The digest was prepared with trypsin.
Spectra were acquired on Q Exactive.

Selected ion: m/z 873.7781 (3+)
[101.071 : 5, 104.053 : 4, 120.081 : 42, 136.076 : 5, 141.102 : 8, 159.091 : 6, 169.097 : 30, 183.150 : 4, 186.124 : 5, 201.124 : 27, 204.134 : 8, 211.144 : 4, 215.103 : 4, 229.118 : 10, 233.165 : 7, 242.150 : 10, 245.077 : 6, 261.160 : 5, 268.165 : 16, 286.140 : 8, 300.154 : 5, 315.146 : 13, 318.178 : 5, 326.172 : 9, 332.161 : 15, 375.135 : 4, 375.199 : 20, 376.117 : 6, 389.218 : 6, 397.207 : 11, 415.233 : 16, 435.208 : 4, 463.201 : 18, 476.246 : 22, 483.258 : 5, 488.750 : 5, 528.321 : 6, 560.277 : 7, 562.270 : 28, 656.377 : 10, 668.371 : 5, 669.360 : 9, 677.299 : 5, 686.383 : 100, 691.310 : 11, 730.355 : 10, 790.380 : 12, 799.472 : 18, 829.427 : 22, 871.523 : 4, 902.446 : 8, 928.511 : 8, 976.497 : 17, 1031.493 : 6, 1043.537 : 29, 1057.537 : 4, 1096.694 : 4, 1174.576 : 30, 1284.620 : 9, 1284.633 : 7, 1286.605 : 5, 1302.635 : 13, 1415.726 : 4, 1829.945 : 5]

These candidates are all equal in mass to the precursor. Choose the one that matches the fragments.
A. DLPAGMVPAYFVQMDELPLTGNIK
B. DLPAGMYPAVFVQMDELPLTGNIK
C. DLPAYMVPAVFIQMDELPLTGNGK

Select C (DLPAYMVPAVFIQMDELPLTGNGK).

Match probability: 99%
Peak assignments: [(101.07, "immonium Q"), (104.05, "immonium M"), (120.08, "immonium F"), (136.08, "immonium Y"), (141.10, "internal-PA-CO"), (169.10, "internal-PA"), (183.15, "internal-LP-CO"), (186.12, "y2-H2O"), (201.12, "a2"), (204.13, "y2"), (211.14, "internal-LP"), (229.12, "b2"), (233.17, "internal-FI-CO"), (242.15, "internal-IQ"), (245.08, "internal-DE"), (261.16, "internal-FI"), (268.17, "internal-VPA"), (318.18, "y3"), (326.17, "b3"), (332.16, "internal-PAY"), (375.14, "internal-QMD"), (375.20, "y4"), (376.12, "internal-MDE"), (389.22, "internal-FIQ"), (397.21, "b4"), (415.23, "internal-PAVF"), (463.20, "internal-PAYM"), (476.25, "y5"), (483.26, "internal-PLTGN"), (528.32, "internal-PAVFI"), (560.28, "b5"), (562.27, "internal-PAYMV"), (656.38, "internal-PAVFIQ"), (668.37, "y7-H2O"), (669.36, "y7-NH3"), (686.38, "y7"), (691.31, "b6"), (790.38, "b7"), (799.47, "y8"), (928.51, "y9"), (1043.54, "y10"), (1057.54, "b10"), (1174.58, "y11"), (1284.62, "y12-H2O"), (1302.64, "y12"), (1415.73, "y13"), (1829.95, "y17")]